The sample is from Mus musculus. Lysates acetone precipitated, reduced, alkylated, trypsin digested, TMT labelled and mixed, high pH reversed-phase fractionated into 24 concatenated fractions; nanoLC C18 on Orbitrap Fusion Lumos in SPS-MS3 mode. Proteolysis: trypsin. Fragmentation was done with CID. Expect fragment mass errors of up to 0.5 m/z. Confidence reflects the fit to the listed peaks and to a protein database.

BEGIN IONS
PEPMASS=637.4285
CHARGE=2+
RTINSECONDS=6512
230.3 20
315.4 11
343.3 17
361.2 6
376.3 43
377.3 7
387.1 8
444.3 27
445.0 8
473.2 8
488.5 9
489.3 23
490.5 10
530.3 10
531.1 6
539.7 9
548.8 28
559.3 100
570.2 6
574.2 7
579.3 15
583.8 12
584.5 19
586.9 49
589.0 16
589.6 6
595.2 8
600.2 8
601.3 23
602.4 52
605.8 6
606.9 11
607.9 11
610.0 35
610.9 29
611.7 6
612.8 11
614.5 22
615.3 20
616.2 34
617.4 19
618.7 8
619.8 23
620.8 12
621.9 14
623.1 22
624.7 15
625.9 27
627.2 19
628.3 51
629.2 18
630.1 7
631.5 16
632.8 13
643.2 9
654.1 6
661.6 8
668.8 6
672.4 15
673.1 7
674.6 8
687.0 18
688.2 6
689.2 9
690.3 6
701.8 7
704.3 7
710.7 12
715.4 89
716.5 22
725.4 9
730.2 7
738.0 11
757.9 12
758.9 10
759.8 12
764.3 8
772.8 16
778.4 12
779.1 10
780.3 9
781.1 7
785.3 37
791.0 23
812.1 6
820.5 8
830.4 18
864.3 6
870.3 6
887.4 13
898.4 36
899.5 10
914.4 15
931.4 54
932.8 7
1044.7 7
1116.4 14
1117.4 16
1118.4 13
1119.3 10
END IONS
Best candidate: (+229.16)-LTDLLIK(+229.16)
Estimated confidence: moderate, 65%
Also possible: (+229.16)-ITDLLLK(+229.16) - very low, 30%
Fragment matches (first sequence): [(559.3, "b3"), (715.4, "y4"), (931.4, "y6"), (602.4, "y3"), (628.3, "parent-H2O++"), (376.3, "y1"), (898.4, "b6"), (444.3, "b2"), (489.3, "y2"), (716.5, "y4 13C"), (830.4, "y5"), (343.3, "b1"), (672.4, "b4"), (490.5, "y2 13C"), (899.5, "b6 13C"), (377.3, "y1 13C")]